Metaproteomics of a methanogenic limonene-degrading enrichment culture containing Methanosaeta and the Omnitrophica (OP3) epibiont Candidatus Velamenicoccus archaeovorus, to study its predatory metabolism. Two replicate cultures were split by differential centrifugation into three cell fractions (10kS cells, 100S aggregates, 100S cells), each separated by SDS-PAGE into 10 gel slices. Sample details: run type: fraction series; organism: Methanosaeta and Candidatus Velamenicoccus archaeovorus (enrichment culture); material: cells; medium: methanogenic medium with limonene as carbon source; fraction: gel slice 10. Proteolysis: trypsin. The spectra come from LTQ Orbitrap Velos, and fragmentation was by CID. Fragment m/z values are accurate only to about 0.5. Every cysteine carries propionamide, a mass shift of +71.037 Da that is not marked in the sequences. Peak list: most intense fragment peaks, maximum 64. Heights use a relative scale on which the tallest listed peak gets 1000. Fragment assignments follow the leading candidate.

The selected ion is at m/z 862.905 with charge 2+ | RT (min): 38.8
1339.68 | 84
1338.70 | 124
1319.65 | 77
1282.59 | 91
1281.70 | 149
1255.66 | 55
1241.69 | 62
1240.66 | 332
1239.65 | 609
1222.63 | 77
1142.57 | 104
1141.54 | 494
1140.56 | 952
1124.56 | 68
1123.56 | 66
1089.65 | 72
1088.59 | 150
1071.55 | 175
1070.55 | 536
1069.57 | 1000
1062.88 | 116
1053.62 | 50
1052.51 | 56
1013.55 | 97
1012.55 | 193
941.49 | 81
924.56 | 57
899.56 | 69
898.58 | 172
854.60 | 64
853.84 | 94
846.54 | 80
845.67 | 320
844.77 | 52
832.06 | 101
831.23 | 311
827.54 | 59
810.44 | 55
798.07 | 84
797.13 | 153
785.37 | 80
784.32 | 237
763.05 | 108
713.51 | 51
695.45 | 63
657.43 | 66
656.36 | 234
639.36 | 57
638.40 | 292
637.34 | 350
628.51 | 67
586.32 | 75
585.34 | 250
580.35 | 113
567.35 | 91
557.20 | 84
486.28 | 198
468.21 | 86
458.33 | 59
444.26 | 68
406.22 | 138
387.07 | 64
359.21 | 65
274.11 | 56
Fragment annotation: 406.22 [y4]; 580.35 [y5]; 637.34 [y6]; 784.32 [y7]; 898.58 [y8]; 1012.55 [y9]; 1069.57 [y10]; 1140.56 [y11]; 1239.65 [y12]; 1338.70 [y13]; 274.11 [b3]; 486.28 [b5]; 585.34 [b6]; 656.36 [b7]; 713.51 [b8]; 827.54 [b9]; 941.49 [b10]; 1088.59 [b11]; 1319.65 [b13]; 1052.51 [y10-NH3]; 1123.56 [y11-NH3]; 1222.63 [y12-NH3]; 468.21 [b5-H2O]; 567.35 [b6-H2O]; 695.45 [b8-H2O]; 810.44 [b9-NH3]; 924.56 [b10-NH3]; 359.21 [a4]; 458.33 [a5]; 628.51 [a7]; 853.84 [precursor-H2O++]; 586.32 [b6 13C]; 657.43 [b7 13C]; 785.37 [y7 13C]; 899.56 [y8 13C]; 1013.55 [y9 13C]; 1070.55 [y10 13C]; 1089.65 [b11 13C]; 1141.54 [y11 13C]; 1240.66 [y12 13C]; 1339.68 [y13 13C]
Top hit: TGDIVVAGNNFGCGSSR
Probability correct: 99%
Molecular formula: C70H113N23O26S
Calculated mass: 1723.7948 Da
Backbone bonds with an ion: 11 of 16
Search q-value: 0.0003
Neutral mass: 1723.795 Da